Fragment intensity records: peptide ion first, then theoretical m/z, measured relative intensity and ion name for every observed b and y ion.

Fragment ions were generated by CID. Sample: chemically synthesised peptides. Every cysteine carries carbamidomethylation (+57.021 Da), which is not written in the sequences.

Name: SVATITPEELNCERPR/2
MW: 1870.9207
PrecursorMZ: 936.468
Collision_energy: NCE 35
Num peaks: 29
272.172 14 y2
359.193 12 b4
428.273 44 y3
472.277 9 b5
537.261 40 y8²⁺
557.315 9 y4
573.324 12 b6
650.309 74 y10²⁺
670.377 5 b7
700.833 33 y11²⁺
717.346 12 y5
757.375 26 y12²⁺
807.899 44 y13²⁺
831.389 14 y6
843.417 47 y14²⁺
892.952 21 y15²⁺
928.462 70 b9
944.473 26 y7
1041.546 2 b10
1073.516 47 y8
1202.558 5 y9
1299.611 100 y10
1315.620 2 b12
1400.659 44 y11
1444.662 9 b13
1513.743 7 y12
1600.764 47 b14
1614.790 5 y13
1697.816 9 b15

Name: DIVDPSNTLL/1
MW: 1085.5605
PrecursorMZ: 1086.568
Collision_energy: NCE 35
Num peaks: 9
443.214 1 b4
540.266 1 b5
627.298 8 b6
644.361 40 y6
741.341 15 b7
759.388 30 y7
842.389 40 b8
858.457 9 y8
955.473 100 b9

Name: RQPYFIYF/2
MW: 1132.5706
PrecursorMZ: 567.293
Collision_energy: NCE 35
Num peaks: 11
166.086 9 y1
285.167 9 b2
329.150 58 y2
403.221 73 b6²⁺
442.234 8 y3
484.753 100 b7²⁺
545.283 22 b4
692.352 14 b5
805.436 90 b6
849.418 9 y6
968.499 36 b7

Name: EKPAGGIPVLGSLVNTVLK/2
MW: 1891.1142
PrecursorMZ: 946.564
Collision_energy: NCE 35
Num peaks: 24
522.327 1 y10²⁺
574.356 3 y5
620.387 1 y12²⁺
653.362 9 b7
673.424 2 y6
705.440 2 y14²⁺
767.435 1 b16²⁺
786.508 1 y7
817.996 41 y17²⁺
849.483 2 b9
873.540 4 y8
882.043 4 y18²⁺
930.562 11 y9
962.567 3 b10
1043.646 8 y10
1142.714 2 y11
1239.767 100 y12
1318.773 1 b14
1352.851 3 y13
1409.873 3 y14
1466.894 4 y15
1537.931 1 y16
1632.932 1 b17
1634.984 4 y17

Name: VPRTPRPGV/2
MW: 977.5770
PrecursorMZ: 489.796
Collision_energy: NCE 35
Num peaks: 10
272.160 9 y3
353.230 3 b3
354.219 20 b6²⁺
391.735 5 y7²⁺
431.256 4 b8²⁺
440.262 100 y8²⁺
454.277 2 b4
525.314 6 y5
626.362 10 y6
707.431 3 b6

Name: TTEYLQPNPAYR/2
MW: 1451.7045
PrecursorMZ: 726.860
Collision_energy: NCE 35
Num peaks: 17
332.145 2 b3
338.182 1 y2
495.209 5 b4
506.272 7 y4
608.293 16 b5
620.315 3 y5
625.812 4 y10²⁺
717.368 100 y6
736.351 8 b6
833.404 1 b7
845.426 33 y7
947.447 3 b8
958.510 9 y8
1115.537 1 b10
1121.574 4 y9
1250.616 1 y10
1278.600 2 b11

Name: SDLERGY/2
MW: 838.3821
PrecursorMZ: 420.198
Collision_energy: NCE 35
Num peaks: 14
182.081 6 y1
203.066 41 b2
239.103 7 y2
316.150 15 b3
319.169 20 y5²⁺
329.661 1 b6²⁺
376.682 3 y6²⁺
395.204 20 y3
445.193 5 b4
524.246 51 y4
601.294 8 b5
637.330 100 y5
658.315 7 b6
752.357 4 y6

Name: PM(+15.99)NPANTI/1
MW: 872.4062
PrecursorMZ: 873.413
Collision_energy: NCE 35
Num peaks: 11
245.095 1 b2
347.193 2 y3
359.138 40 b3
418.230 1 y4
456.191 2 b4
515.282 100 y5
527.228 28 b5
629.325 58 y6
641.271 80 b6
742.319 95 b7
776.361 7 y7

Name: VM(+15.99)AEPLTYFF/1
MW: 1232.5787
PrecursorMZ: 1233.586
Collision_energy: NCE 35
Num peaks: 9
447.191 4 b4
577.266 1 y4
657.328 16 b6
758.375 19 b7
787.403 85 y6
916.445 7 y7
921.439 100 b8
987.482 8 y8
1068.507 86 b9

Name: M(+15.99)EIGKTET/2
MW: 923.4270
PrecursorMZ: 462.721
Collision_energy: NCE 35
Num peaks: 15
249.108 28 y2
268.140 2 y5²⁺
277.085 52 b2
350.156 6 y3
389.203 6 y7²⁺
390.169 69 b3
403.192 39 b7²⁺
447.191 15 b4
478.251 3 y4
535.272 100 y5
575.286 7 b5
648.356 80 y6
676.333 17 b6
777.399 8 y7
805.376 63 b7

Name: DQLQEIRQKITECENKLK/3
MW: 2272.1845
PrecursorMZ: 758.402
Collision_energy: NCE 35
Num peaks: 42
244.093 23 b2
251.671 1 y4²⁺
260.197 7 y2
316.192 1 y5²⁺
357.177 14 b3
388.292 3 y3
396.208 4 y6²⁺
442.235 2 b7²⁺
460.729 2 y7²⁺
485.235 9 b4
502.335 11 y4
506.265 3 b8²⁺
511.253 8 y8²⁺
567.795 16 y9²⁺
570.312 13 b9²⁺
614.278 16 b5
626.854 54 b10²⁺
631.377 12 y5
677.378 16 b11²⁺
695.872 12 y11²⁺
727.362 28 b6
741.899 42 b12²⁺
773.922 15 y12²⁺
791.408 28 y6
821.914 21 b13²⁺
830.464 40 y13²⁺
883.463 18 b7
886.436 46 b14²⁺
894.985 55 y14²⁺
920.451 22 y7
943.457 26 b15²⁺
959.015 67 y15²⁺
1007.505 100 b16²⁺
1011.522 15 b8
1015.557 86 y16²⁺
1021.498 83 y8
1064.047 92 b17²⁺
1079.586 1 y17²⁺
1134.582 29 y9
1139.617 16 b9
1252.701 6 b10
1262.677 2 y10

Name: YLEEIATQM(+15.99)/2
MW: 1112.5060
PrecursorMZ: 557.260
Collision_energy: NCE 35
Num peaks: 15
166.053 16 y1
277.155 13 b2
294.112 14 y2
395.159 31 y3
406.197 4 b3
466.197 100 y4
535.240 32 b4
579.281 27 y5
648.324 49 b5
708.323 13 y6
719.361 19 b6
820.409 10 b7
837.366 7 y7
948.467 35 b8
950.450 2 y8

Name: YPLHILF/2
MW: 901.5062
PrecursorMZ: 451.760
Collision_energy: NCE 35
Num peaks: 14
166.086 49 y1
261.123 5 b2
279.170 20 y2
312.679 6 b5²⁺
369.221 42 b6²⁺
370.229 21 y6²⁺
374.207 36 b3
392.254 3 y3
511.266 10 b4
529.313 2 y4
624.350 39 b5
642.397 13 y5
737.434 100 b6
739.450 19 y6